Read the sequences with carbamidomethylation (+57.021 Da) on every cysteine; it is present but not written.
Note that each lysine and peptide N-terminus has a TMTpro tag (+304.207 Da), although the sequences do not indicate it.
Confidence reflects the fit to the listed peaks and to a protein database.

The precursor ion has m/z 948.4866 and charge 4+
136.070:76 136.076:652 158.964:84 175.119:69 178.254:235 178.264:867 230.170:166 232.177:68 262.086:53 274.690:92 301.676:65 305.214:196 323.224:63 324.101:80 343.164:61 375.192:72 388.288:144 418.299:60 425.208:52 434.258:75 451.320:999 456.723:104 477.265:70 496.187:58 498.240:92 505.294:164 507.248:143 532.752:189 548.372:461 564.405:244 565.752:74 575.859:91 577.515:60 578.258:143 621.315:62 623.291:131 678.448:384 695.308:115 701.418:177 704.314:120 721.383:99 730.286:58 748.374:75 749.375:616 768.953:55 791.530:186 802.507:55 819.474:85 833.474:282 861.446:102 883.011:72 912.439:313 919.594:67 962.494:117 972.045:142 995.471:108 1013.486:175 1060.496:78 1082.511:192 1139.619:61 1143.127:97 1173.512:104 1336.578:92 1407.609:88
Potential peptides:
1) GDSGQYTCYAVNEVGKDSCTAQLNIK, 99%
PTMs: only the fixed ones
Explained intensity: 47%
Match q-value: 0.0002
Protein match: Titin (Ttn, A2ASS6)
Position in protein: 9106-9131
Protein's organism: Mus musculus
Precursor neutral mass: 3789.917 Da
Peak labels:
451.320 → y1
564.405 → y2
678.448 → y3
791.530 → y4
919.594 → y5
972.045 → y12^2
1143.127 → y15^2
477.265 → b2
621.315 → b4
749.375 → b5
912.439 → b6
1013.486 → b7
1173.512 → b8
1336.578 → b9
1407.609 → b10
995.471 → b7-H2O
721.383 → a5
262.086 → internal TC
324.101 → internal CY
343.164 → internal VNE
496.187 → internal TCYA
136.076 → imm(Y)
305.214 → cleaved tag

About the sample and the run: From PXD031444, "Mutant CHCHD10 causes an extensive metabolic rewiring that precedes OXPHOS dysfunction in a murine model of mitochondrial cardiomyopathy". The sample comes from Mus musculus. For digestion, trypsin was used. The peptide ions were fragmented by HCD; the mass spectrometer was Orbitrap Fusion Lumos.